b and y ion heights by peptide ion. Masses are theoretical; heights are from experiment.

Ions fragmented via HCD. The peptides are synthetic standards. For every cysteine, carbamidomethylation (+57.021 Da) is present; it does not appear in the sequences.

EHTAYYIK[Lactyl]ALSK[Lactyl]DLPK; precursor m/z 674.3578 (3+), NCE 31
147.113 44 y(1)
179.128 1 y(3) 2+
244.166 100 y(2)
267.109 21 b(2)
336.700 1 y(5) 2+
357.250 11 y(3)
368.156 11 b(3)
380.216 5 y(6) 2+
436.758 3 y(7) 2+
439.194 13 b(4)
439.706 6 b(7) 2+
472.277 27 y(4)
539.764 13 b(8) 2+
575.282 12 b(9) 2+
602.257 24 b(5)
628.877 1 y(10) 2+
672.393 25 y(5)
759.425 65 y(6)
765.320 59 b(6)
872.509 58 y(7)
878.404 51 b(7)
889.454 2 b(14) 2+
943.546 63 y(8)
1078.520 21 b(8)
1143.662 14 y(9)
1149.557 16 b(9)
1256.746 1 y(10)
1262.642 4 b(10)
1349.674 3 b(11)

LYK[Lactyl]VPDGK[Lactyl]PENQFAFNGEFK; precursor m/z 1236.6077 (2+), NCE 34
277.155 13 b(2)
294.181 32 y(2)
477.271 100 b(3)
480.245 6 y(4)
594.288 9 y(5)
741.357 16 y(6)
812.394 13 y(7)
959.462 9 y(8)
1201.564 8 y(10)
1427.659 38 y(12)
1684.797 6 y(14)
1896.876 6 y(16)

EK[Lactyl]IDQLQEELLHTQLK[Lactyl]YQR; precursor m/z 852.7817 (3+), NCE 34
175.119 60 y(1)
303.178 12 y(2)
330.166 100 b(2)
443.250 28 b(3)
466.241 25 y(3)
558.277 8 b(4)
573.307 24 y(8) 2+
666.357 34 y(4)
779.441 25 y(5)
815.433 12 y(12) 2+
879.463 27 y(13) 2+
907.500 35 y(6)
936.005 31 y(14) 2+
1000.034 11 y(15) 2+
1008.547 89 y(7)
1057.547 50 y(16) 2+
1114.089 30 y(17) 2+
1127.584 14 b(17) 2+
1145.606 94 y(8)
1258.690 59 y(9)
1371.774 20 y(10)
1500.817 13 y(11)
1629.859 16 y(12)

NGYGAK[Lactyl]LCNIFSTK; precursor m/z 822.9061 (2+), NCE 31
147.113 89 y(1)
172.072 69 b(2)
248.160 22 y(2)
335.135 65 b(3)
335.193 43 y(3)
463.194 10 b(5)
468.716 32 b(8) 2+
482.261 100 y(4)
525.737 8 b(9) 2+
595.345 25 y(5)
655.842 12 y(11) 2+
663.310 5 b(6)
699.330 15 b(12) 2+
709.388 33 y(6)
749.853 30 b(13) 2+
1163.551 11 b(10)
1310.677 24 y(11)

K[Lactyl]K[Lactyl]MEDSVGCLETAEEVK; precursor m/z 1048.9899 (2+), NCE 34
147.113 36 y(1)
246.181 16 y(2)
401.239 100 b(2)
504.266 14 y(4)
532.280 34 b(3)
575.304 27 y(5)
676.351 39 y(6)
761.842 10 b(12) 2+
805.394 19 y(7)
918.478 21 y(8)

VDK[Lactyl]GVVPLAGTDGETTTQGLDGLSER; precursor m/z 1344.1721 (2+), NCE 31
175.119 43 y(1)
415.219 34 b(3)
472.240 58 b(4)
561.299 58 y(5)
571.309 100 b(5)
670.377 93 b(6)
676.326 34 y(6)
767.430 4 b(7)
789.410 9 y(7)
846.432 57 y(8)
880.514 8 b(8)
904.419 8 y(18) 2+
951.551 19 b(9)
974.490 18 y(9)
1009.487 90 y(20) 2+
1059.021 12 y(21) 2+
1075.538 5 y(10)
1109.620 1 b(11)
1224.647 6 b(12)
1463.697 11 y(14)
1578.724 1 y(15)
1713.854 7 b(17)

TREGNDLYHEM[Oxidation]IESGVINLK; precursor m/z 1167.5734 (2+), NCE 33
147.113 25 y(1)
258.156 11 b(2)
260.197 30 y(2)
374.240 67 y(3)
444.220 7 b(4)
487.324 35 y(4)
558.263 9 b(5)
586.392 10 y(5)
608.273 44 b(10) 2+
643.414 13 y(6)
673.290 100 b(6)
681.791 49 b(11) 2+
730.446 15 y(7)
738.333 12 b(12) 2+
786.374 25 b(7)
802.854 40 b(13) 2+
846.370 8 b(14) 2+
859.488 12 y(8)
874.881 36 b(15) 2+
924.415 29 b(16) 2+
949.437 58 b(8)
980.957 14 b(17) 2+
1037.979 18 b(18) 2+
1086.496 53 b(9)
1215.539 45 b(10)

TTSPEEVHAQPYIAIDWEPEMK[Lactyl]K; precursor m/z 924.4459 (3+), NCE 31
147.113 32 y(1)
203.103 17 b(2)
290.135 6 b(3)
347.229 13 y(2)
352.686 6 y(5) 2+
417.207 8 y(6) 2+
441.204 2 b(8) 2+
478.269 15 y(3)
516.230 1 b(5)
540.751 11 b(10) 2+
589.278 5 b(11) 2+
607.312 1 y(4)
645.273 2 b(6)
670.810 15 b(12) 2+
704.365 100 y(5)
716.363 2 y(11) 2+
727.352 1 b(13) 2+
744.341 9 b(7)
762.870 2 b(14) 2+
833.407 11 y(6)
846.421 2 y(13) 2+
876.926 3 b(16) 2+
881.400 4 b(8)
952.437 1 b(9)
969.965 1 b(17) 2+
1019.487 34 y(7)
1080.496 36 b(10)
1128.554 5 y(18) 2+
1134.514 42 y(8)
1177.548 3 b(11)
1241.602 10 y(20) 2+
1247.598 15 y(9)
1285.118 5 y(21) 2+
1313.113 1 b(22) 2+
1318.635 19 y(10)
1340.612 3 b(12)
1431.719 1 y(11)
1453.696 1 b(13)
1524.733 5 b(14)
1594.782 1 y(12)
1691.835 1 y(13)
1752.844 1 b(16)

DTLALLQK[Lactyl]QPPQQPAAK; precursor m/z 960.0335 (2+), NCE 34
147.113 3 y(1)
217.082 3 b(2)
218.150 5 y(2)
289.187 2 y(3)
330.166 14 b(3)
386.240 27 y(4)
401.203 28 b(4)
418.735 1 y(8) 2+
514.287 16 b(5)
627.371 5 b(6)
642.357 4 y(6)
739.410 9 y(7)
755.430 2 b(7)
836.462 100 y(8)
955.546 5 b(8)
964.521 4 y(9)
1164.637 6 y(10)
1292.696 5 y(11)
1405.769 5 b(12)
1405.780 5 y(12)
1518.864 2 y(13)

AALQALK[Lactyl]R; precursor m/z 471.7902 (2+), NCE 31
143.081 29 b(2)
175.119 26 y(1)
256.166 18 b(3)
280.182 1 y(4) 2+
344.211 6 y(5) 2+
375.235 16 y(2)
384.224 6 b(4)
384.734 2 b(7) 2+
400.753 11 y(6) 2+
436.272 2 y(7) 2+
455.261 6 b(5)
488.319 32 y(3)
559.356 100 y(4)
568.345 1 b(6)
687.415 75 y(5)
768.461 2 b(7)
800.499 25 y(6)
871.536 3 y(7)

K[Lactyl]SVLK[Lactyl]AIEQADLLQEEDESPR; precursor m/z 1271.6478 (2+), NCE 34
175.119 30 y(1)
272.172 19 y(2)
288.155 22 b(2)
359.204 23 y(3)
387.224 100 b(3)
488.246 36 y(4)
500.308 31 b(4)
603.273 15 y(5)
700.424 16 b(5)
732.316 19 y(6)
771.461 13 b(6)
861.358 19 y(7)
989.417 33 y(8)
1102.501 25 y(9)
1215.585 38 y(10)
1330.612 36 y(11)
1401.649 39 y(12)
1529.708 26 y(13)
1658.750 59 y(14)
1771.834 33 y(15)
1842.872 38 y(16)

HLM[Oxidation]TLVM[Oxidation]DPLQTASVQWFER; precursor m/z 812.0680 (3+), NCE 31
175.119 85 y(1)
226.119 5 y(3) 2+
251.150 35 b(2)
304.162 37 y(2)
451.230 10 y(3)
535.754 46 b(9) 2+
612.317 43 b(5)
637.309 65 y(4)
706.849 19 b(12) 2+
711.386 55 b(6)
765.368 23 y(5)
858.421 75 b(7)
864.436 4 y(6)
951.468 100 y(7)
1022.505 90 y(8)
1123.553 57 y(9)
1183.585 21 b(10)
1251.612 84 y(10)

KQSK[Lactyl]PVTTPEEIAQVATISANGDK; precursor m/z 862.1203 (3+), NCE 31
147.113 29 y(1)
217.106 2 y(4) 2+
257.161 10 b(2)
319.161 16 y(3)
344.193 22 b(3)
403.206 7 y(8) 2+
433.204 25 y(4)
504.241 37 y(5)
520.293 1 b(9) 2+
544.309 71 b(4)
584.814 2 b(10) 2+
591.273 88 y(6)
649.335 34 b(11) 2+
704.357 51 y(7)
705.877 15 b(12) 2+
740.430 53 b(6)
741.396 31 b(13) 2+
773.391 2 y(15) 2+
805.405 75 y(8)
841.478 19 b(7)
854.959 7 b(15) 2+
872.442 2 y(17) 2+
876.442 100 y(9)
890.478 2 b(16) 2+
942.525 63 b(8)
975.511 64 y(10)
997.544 5 b(18) 2+
1103.569 44 y(11)
1168.621 4 b(10)
1174.606 27 y(12)
1219.624 3 b(23) 2+
1287.690 7 y(13)
1297.663 29 b(11)
1410.747 9 b(12)
1481.785 10 b(13)
1609.843 2 b(14)